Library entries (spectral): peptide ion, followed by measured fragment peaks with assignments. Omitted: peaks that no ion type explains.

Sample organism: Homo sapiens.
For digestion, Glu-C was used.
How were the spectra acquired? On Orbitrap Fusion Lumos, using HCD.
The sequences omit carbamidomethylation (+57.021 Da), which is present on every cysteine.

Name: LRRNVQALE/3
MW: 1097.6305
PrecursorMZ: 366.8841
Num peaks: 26
84.045 47 immonium E-H2O
86.097 63 immonium L/I
101.072 6 immonium Q
102.056 27 immonium E
130.051 39 y1-H2O
148.062 53 y1
213.652 2 b3^2
253.168 2 b2-NH3
261.147 2 y2
270.674 5 b4^2
311.696 3 b5-NH3^2
320.209 15 b5^2
375.726 7 b6-NH3^2
384.239 100 b6^2
411.245 3 b7-NH3^2
419.759 44 b7^2
476.301 5 b8^2
476.802 5 b8^2 13C
523.316 4 b4-NH3
622.384 7 b5-NH3
639.411 3 b5
750.444 4 b6-NH3
767.471 6 b6
810.513 3 a7
821.481 5 b7-NH3
838.508 6 b7
Confidence in the match: almost certain, 99%

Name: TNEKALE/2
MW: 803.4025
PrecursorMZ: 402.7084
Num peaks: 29
74.060 47 a1
84.045 30 immonium E-H2O
84.081 68 immonium K-NH3
86.097 69 immonium L/I
87.055 5 immonium N
101.107 3 immonium K
102.055 27 immonium E
130.050 31 y1-H2O
148.061 100 y1
188.103 3 a2
198.088 3 b2-H2O
199.071 4 b2-NH3
216.098 12 b2
261.145 5 y2
313.224 3 int. KAL
329.182 9 b6^2
345.140 4 b3
442.266 4 y4-H2O
443.225 8 int. NEKA
456.210 3 b4-NH3
460.277 8 y4
526.263 4 b5-H2O
527.247 8 b5-NH3
544.274 7 b5
589.319 7 y5
640.331 2 b6-NH3
657.364 5 b6
686.338 3 y6-NH3
703.364 4 y6
Confidence in the match: almost certain, 99%

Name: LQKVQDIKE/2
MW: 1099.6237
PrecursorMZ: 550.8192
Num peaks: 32
84.045 11 immonium E-H2O
84.082 47 immonium K-NH3
86.097 100 immonium L/I
101.072 7 immonium Q
102.056 14 immonium E
130.051 9 y1-H2O
148.062 33 y1
225.125 25 b2-NH3
242.152 57 b2
259.130 8 y2-NH3
276.158 54 y2
343.163 8 int. VQD
370.248 10 b3
389.243 35 y3
430.251 18 y7^2
451.306 8 b4-H2O
469.318 17 b4
471.261 15 int. KVQD
485.277 14 y8-H2O^2
485.770 22 y8-NH3^2
494.281 8 y8^2
504.272 8 y4
597.378 9 b5
614.317 6 y5-H2O
615.300 23 y5-NH3
632.331 18 y5
695.381 8 b6-NH3
712.405 26 b6
731.400 36 y6
825.492 15 b7
859.496 92 y7
987.560 7 y8
Confidence in the match: almost certain, 99%

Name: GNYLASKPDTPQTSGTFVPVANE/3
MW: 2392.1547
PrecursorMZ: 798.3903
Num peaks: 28
120.081 20 immonium F
130.050 12 y1-H2O
136.076 78 immonium Y
148.060 45 y1
172.072 25 b2
245.077 28 y2-NH3
262.103 45 y2
268.166 36 int. PVA
314.135 9 int. PDT
316.114 15 y3-NH3
327.166 8 int. TPQ
333.141 24 y3
335.135 55 b3
382.209 19 int. PVAN
502.229 8 b5-NH3
511.253 8 y5-H2O
512.236 31 y5-NH3
519.256 17 b5
529.262 100 y5
606.288 9 b6
628.330 11 y6
734.383 8 b7
800.885 11 b16-H2O^2
801.389 19 b16-H2O^2 13C
874.419 11 b17-H2O^2
923.953 12 b18-H2O^2
1047.510 27 b10
1272.617 11 b12
Confidence in the match: almost certain, 99%

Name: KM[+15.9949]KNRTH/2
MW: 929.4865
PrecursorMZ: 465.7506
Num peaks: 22
84.081 53 immonium K-NH3
101.107 3 a1
110.071 18 immonium H
156.077 16 y1
212.139 13 b2-CH4SO
257.124 4 y2
259.112 2 b2-NH3
276.138 5 b2
328.185 2 y5^2
369.704 14 y6-CH4SO^2
388.219 3 b6^2
401.703 21 y6^2
413.225 4 y3
433.752 100 prec-CH4SO^2
456.746 4 prec-H2O^2
457.239 11 prec-NH3^2
510.245 3 y4-NH3
527.269 15 y4
655.364 42 y5
738.401 38 y6-CH4SO
775.422 4 b6
802.400 16 y6
Confidence in the match: almost certain, 99%